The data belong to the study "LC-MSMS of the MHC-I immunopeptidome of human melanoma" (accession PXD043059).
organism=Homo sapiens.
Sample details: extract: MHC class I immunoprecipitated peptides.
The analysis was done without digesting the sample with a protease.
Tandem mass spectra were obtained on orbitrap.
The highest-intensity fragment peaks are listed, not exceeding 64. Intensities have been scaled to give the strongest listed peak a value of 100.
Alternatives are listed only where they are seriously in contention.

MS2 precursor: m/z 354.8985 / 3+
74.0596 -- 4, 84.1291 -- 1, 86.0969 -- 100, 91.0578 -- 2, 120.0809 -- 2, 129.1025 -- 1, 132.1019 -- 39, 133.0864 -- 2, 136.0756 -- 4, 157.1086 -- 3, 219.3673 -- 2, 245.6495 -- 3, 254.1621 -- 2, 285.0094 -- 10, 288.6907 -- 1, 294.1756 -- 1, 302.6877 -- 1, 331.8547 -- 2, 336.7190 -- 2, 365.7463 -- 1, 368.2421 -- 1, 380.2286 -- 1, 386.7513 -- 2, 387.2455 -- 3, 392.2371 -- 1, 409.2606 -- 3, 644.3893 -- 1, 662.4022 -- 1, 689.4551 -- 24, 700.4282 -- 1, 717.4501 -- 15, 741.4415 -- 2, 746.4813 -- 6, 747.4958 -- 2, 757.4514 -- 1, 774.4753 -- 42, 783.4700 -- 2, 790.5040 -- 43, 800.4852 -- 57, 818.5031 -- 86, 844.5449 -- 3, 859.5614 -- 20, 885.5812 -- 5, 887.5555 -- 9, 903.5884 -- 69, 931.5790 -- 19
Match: RPRPPITLL (firm)
Modified residues: none
Elemental formula: C49H87N15O11
Intensity explained: 77%
Bonds covered: 5 of 8
Source protein: Histone deacetylase complex subunit SAP130 (SAP130, Q9H0E3)
Protein positions: 892-900
Annotated peaks:
74.0596 -- 4 immonium T, 84.1291 -- 1 ?, 86.0969 -- 100 immonium L/I, 91.0578 -- 2 ?, 120.0809 -- 2 ?, 129.1025 -- 1 ?, 132.1019 -- 39 y1, 133.0864 -- 2 ?, 136.0756 -- 4 ?, 157.1086 -- 3 ?, 219.3673 -- 2 ?, 245.6495 -- 3 b4-NH3++, 254.1621 -- 2 b2, 285.0094 -- 10 ?, 288.6907 -- 1 ?, 294.1756 -- 1 b5-NH3++, 302.6877 -- 1 b5++, 331.8547 -- 2 ?, 336.7190 -- 2 ?, 365.7463 -- 1 ?, 368.2421 -- 1 ?, 380.2286 -- 1 ?, 386.7513 -- 2 ?, 387.2455 -- 3 ?, 392.2371 -- 1 ?, 409.2606 -- 3 ?, 644.3893 -- 1 ?, 662.4022 -- 1 internal PRPPIT, 689.4551 -- 24 a6, 700.4282 -- 1 b6-NH3, 717.4501 -- 15 b6, 741.4415 -- 2 ?, 746.4813 -- 6 ?, 747.4958 -- 2 ?, 757.4514 -- 1 ?, 774.4753 -- 42 ?, 783.4700 -- 2 ?, 790.5040 -- 43 a7, 800.4852 -- 57 b7-H2O, 818.5031 -- 86 b7, 844.5449 -- 3 ?, 859.5614 -- 20 ?, 885.5812 -- 5 ?, 887.5555 -- 9 ?, 903.5884 -- 69 a8, 931.5790 -- 19 b8